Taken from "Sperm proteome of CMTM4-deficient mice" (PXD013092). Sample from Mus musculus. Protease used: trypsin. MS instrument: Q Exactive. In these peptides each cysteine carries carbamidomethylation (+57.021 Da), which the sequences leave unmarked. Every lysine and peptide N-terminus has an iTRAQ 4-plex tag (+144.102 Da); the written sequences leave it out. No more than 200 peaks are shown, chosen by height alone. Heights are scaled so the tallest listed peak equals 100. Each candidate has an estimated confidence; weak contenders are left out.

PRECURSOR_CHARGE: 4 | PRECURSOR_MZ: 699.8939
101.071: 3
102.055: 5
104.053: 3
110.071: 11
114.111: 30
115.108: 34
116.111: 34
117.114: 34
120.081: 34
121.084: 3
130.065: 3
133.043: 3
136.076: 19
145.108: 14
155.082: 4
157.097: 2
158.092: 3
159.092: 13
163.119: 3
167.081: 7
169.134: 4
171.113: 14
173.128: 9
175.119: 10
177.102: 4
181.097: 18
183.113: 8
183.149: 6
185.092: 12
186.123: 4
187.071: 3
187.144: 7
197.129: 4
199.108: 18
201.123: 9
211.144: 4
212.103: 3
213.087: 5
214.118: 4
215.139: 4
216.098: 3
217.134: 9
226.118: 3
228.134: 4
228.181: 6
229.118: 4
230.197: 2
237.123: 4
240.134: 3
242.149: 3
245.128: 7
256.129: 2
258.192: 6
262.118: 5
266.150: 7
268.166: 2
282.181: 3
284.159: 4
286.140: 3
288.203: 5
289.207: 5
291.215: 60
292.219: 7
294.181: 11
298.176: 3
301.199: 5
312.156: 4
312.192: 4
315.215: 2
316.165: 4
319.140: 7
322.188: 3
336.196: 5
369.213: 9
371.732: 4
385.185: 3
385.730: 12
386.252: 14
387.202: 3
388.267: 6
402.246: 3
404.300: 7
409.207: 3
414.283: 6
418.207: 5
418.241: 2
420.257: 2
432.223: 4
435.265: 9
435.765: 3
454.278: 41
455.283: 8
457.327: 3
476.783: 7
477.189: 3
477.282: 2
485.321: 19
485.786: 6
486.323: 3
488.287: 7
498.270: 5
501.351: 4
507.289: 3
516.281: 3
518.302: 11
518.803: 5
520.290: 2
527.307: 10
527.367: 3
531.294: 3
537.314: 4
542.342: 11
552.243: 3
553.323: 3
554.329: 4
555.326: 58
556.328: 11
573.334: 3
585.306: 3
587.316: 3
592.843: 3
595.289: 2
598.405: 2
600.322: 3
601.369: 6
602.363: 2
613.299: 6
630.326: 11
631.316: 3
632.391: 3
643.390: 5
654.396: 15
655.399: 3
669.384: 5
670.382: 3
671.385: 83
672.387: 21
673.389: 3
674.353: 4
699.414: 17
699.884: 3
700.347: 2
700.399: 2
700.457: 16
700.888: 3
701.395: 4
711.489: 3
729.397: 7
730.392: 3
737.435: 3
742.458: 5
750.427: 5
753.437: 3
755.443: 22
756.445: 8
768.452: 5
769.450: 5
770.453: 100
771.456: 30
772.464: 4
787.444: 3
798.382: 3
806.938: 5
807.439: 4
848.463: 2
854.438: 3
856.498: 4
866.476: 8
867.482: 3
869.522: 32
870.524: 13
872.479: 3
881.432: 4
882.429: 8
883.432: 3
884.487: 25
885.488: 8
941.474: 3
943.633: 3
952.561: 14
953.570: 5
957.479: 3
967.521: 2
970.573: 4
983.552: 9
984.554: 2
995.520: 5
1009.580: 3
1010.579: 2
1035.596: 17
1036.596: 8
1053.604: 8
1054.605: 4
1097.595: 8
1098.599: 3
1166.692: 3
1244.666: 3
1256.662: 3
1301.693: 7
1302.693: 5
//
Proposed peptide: LQVGEVVTTIPTIGFNVETVTYK [confident, 99%]
Modified residues: only the fixed ones; Elemental formula: C123[13C]6H210N28[15N]2O38; Calculated mass: 2795.5564 Da; Precursor error: -3.5 ppm; Intensity explained: 67%; Cleavages seen: 19 of 22; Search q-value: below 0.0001; Protein: ADP-ribosylation factor-like protein 1 (Arl1, P61211); Location: 37-59; Protein's organism: Mus musculus; Precursor neutral mass: 2795.546 Da
Annotation:
770.453	b6
671.385	b5
291.215	y1
555.326	y3
454.278	y2
120.081	Imm-F
116.111	reporter
115.108	reporter
117.114	reporter
869.522	b7
771.456	b6 M+1
114.111	reporter
884.487	y6
755.443	y5
672.387	b5 M+1
485.321	b3
136.076	Imm-Y
199.108	int PT
181.097	int PT-H2O
654.396	y4
171.113	int IG
386.252	b2
952.561	b8-H2O
145.108	cleaved tag
870.524	b7 M+1
630.326	int PTIGFN
294.181	int TIP-H2O
556.328	y3 M+1
542.342	b4
369.213	int PTIG
201.123	int VT
983.552	y7
173.128	int VT-CO
1097.595	y8
1053.604	b9-H2O
866.476	y6-H2O
183.113	int VT-H2O
756.445	y5 M+1
885.488	y6 M+1
455.283	y2 M+1
1301.693	y10
292.219	y1 M+1
319.140	int GFN
187.144	int TI-CO
258.192	b1
183.149	int IP-CO
102.055	Imm-E
742.458	a6
953.570	b8-H2O M+1
262.118	int FN
806.938	y13^2+
643.390	a5
1302.693	y10 M+1
418.207	int GFNV
228.134	int QV
807.439	y13^2+ M+1
970.573	b8
215.139	int TI
312.192	int TIP
1054.605	b9-H2O M+1
229.118	int EV
214.118	int NV
211.144	int IP
197.129	int TI-H2O
537.314	y3-H2O
186.123	int NV-CO
772.464	b6 M+2
432.223	int IGFN
1166.692	b10-H2O
486.323	b3 M+1
673.389	b5 M+2
457.327	a3
101.071	Imm-Q
1244.666	y9
516.281	int PTIGF
655.399	y4 M+1
867.482	y6-H2O M+1
121.084	Imm-F M+1
286.140	int VGE
187.071	int GE
737.435	y5-H2O
1098.599	y8 M+1
230.197	a1
157.097	int VG
984.554	y7 M+1